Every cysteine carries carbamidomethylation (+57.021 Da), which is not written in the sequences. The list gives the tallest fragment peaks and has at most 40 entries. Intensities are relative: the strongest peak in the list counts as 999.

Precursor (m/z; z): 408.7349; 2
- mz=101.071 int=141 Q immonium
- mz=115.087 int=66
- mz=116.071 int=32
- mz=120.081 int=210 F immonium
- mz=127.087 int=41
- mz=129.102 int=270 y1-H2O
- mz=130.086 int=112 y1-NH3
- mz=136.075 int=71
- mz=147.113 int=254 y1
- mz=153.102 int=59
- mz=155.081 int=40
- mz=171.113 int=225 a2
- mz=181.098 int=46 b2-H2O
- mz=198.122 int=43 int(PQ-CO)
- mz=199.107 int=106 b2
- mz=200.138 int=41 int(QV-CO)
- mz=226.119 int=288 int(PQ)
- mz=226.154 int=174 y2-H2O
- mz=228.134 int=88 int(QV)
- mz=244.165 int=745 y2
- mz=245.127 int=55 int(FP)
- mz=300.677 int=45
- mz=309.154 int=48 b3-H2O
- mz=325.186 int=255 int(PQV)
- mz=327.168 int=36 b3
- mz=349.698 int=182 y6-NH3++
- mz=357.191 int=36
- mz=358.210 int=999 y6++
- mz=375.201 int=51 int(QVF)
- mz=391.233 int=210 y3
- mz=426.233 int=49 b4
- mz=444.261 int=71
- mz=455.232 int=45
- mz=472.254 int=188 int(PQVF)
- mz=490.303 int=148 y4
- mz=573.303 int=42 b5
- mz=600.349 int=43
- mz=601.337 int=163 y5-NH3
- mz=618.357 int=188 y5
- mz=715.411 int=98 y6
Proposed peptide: TPQVFPK - almost certain, 99%
Formula: C39H61N9O10
Theoretical neutral mass: 815.4541 Da
Mass error: +1.4 ppm
Intensity explained: 91%
Bond coverage: 6 of 6
From protein: Plasminogen (LOC106571394, A0A1S3MAB2)
Residues: 405-411
Protein's organism: Salmo salar

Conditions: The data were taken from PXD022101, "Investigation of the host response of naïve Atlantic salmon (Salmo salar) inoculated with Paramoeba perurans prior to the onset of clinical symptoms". The biological material was derived from Salmo salar. Digested with trypsin. For these measurements the instrument was Q Exactive and fragmentation was done by HCD.